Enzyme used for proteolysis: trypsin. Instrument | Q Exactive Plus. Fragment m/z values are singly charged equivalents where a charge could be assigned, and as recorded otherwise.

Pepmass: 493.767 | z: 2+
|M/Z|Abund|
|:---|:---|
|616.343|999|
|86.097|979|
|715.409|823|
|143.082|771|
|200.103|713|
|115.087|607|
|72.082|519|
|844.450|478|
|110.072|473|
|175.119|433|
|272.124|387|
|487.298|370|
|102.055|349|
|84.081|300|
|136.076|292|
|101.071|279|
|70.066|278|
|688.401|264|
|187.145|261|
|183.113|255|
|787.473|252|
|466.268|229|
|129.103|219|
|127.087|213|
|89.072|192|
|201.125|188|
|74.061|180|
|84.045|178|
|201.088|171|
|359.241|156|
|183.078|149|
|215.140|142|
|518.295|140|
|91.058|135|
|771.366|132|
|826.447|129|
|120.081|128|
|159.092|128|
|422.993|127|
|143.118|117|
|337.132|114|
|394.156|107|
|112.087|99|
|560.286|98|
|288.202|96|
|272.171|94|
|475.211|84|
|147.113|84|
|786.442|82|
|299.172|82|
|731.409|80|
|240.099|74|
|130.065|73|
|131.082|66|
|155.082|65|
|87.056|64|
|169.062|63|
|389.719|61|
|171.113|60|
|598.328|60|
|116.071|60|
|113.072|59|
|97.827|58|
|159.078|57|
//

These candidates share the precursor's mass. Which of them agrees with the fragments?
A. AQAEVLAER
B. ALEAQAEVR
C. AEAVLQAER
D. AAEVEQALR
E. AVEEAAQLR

Answer: D (AAEVEQALR).

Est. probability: 99%
Assignments: y1 at 175.119; y2 at 288.202; y3 at 359.241; y4 at 487.298; y5 at 616.343; y6 at 715.409; y7 at 844.450; b2 at 143.082; b3 at 272.124; y5-H2O at 598.328; y7-H2O at 826.447; a2 at 115.087; int. AE-H2O at 183.078; int. QA at 200.103; int. AE at 201.088; imm(V) at 72.082; imm(E-H2O) at 84.045; imm(L/I) at 86.097; imm(Q) at 101.071; imm(E) at 102.055; imm(R-NH3) at 112.087